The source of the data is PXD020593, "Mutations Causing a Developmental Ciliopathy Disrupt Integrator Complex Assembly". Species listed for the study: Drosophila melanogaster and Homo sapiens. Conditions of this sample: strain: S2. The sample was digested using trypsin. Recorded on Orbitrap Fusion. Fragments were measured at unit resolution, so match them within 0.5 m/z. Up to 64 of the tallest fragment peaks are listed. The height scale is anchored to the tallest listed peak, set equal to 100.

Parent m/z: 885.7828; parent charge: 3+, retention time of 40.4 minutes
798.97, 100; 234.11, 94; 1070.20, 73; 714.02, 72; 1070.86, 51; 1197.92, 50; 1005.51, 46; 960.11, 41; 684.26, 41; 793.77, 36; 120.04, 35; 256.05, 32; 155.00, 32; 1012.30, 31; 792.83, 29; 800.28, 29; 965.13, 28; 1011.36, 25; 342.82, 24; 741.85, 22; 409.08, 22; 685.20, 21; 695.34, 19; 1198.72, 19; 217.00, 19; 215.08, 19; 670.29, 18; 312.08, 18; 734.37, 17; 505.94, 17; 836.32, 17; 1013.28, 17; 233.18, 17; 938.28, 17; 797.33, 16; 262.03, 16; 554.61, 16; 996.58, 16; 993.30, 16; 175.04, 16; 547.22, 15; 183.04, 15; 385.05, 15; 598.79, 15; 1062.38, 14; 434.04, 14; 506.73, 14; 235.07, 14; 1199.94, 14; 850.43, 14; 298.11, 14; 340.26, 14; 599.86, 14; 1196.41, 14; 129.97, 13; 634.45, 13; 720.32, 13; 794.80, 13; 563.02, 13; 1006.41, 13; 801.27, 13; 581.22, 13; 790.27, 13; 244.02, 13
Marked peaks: 798.97 is y22+++ | 234.11 is a2 | 1070.20 is y19++ | 714.02 is y19+++ | 1197.92 is y22++ | 684.26 is y5 | 793.77 is y14++ | 120.04 is imm. F | 965.13 is y17++ | 342.82 is y5++ | 685.20 is y5 M+1 | 695.34 is b13++ | 670.29 is y12++ | 797.33 is y6 | 262.03 is b2 | 175.04 is y1 | 547.22 is y4 | 598.79 is y10++ | 434.04 is y3 | 850.43 is y15++ | 1196.41 is y10 | 634.45 is y11++ | 720.32 is y13++ | 244.02 is b2-H2O
Best hit: NFPGTPLDNIFTAAGNDLIHLMQR
Conf.: 0.99
Chemical formula: C118H183N33O35S
Precursor error: -0.4 ppm
Share of listed intensity explained: 49%
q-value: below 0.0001
Species: Drosophila melanogaster
Order taken from the database: N1-F2, P3-T5, P6-L7, D8-N9, G15-L18, M22-Q23